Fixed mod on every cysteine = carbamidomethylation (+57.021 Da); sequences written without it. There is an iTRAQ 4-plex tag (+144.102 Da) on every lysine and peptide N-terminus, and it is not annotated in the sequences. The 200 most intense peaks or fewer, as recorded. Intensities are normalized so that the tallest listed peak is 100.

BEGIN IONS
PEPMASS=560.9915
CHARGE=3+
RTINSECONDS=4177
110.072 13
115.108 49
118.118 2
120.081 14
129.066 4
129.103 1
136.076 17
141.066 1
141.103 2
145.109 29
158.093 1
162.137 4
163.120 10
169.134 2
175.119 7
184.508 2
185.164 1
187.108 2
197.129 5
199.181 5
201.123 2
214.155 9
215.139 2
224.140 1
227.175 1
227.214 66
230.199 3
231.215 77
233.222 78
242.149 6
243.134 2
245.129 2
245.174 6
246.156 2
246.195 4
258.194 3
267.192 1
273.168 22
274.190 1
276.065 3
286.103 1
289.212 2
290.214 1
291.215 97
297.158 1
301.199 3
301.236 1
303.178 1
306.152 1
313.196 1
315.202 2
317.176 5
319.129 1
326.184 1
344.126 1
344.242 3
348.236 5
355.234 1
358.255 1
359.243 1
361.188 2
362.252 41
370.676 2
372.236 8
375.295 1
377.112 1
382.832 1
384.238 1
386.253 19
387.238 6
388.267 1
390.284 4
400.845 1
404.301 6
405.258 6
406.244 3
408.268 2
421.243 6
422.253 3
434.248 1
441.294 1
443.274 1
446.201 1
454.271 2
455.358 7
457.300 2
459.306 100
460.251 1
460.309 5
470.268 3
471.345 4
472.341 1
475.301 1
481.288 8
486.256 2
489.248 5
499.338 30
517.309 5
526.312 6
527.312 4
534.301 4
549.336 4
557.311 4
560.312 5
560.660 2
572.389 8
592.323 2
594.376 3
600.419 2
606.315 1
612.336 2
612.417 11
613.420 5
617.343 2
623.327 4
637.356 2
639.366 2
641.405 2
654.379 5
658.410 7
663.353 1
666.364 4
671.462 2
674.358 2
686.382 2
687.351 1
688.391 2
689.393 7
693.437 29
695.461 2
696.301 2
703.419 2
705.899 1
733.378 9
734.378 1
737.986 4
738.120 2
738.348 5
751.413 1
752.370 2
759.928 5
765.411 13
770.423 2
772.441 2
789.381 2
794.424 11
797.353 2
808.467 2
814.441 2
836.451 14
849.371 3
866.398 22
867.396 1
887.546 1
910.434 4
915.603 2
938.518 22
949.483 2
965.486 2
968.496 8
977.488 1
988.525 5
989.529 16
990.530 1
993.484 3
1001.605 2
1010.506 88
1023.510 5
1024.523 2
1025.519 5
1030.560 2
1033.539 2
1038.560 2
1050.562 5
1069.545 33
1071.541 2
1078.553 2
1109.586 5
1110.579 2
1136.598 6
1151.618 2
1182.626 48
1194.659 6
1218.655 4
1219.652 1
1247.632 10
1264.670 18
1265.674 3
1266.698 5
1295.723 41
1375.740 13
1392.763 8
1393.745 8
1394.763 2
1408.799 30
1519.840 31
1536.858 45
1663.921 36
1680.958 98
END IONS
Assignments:
459.306: y3
1680.958: precursor
291.215: y1
1010.506: b7
115.108: reporter ion
1182.626: y9
362.252: y2
1295.723: y10
1069.545: y8
499.338: b3
1408.799: y11
145.109: intact tag
273.168: b1
386.253: b2
612.417: b4
968.496: y7
572.389: y4
245.174: a1
460.309: y3 13C
613.420: b4 13C
1109.586: b8
471.345: a3
993.484: b7-17
344.242: y2-18
470.268: y11^3
695.461: b5-18
808.467: y6
671.462: y5
441.294: y3-18
358.255: a2
274.190: y1-17
Candidates, best first:
1) QLILTCDVLPAK with a sodium ion in place of a proton (+21.982 Da) (unlocalised) [0.90]

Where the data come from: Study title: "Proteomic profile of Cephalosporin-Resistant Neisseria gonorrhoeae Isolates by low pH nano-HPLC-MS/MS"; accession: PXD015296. This one is from Neisseria gonorrhoeae. Recorded for this sample: material: cells; medium: GC agar; time: 20 h growth; extract: whole-cell lysate, tryptic peptides; itraq channels: reference strain ATCC 49226 (114) and three cephalosporin-resistant clinical isolates (115, 116, 117). The enzyme used for digestion was trypsin. MS instrument: Q Exactive.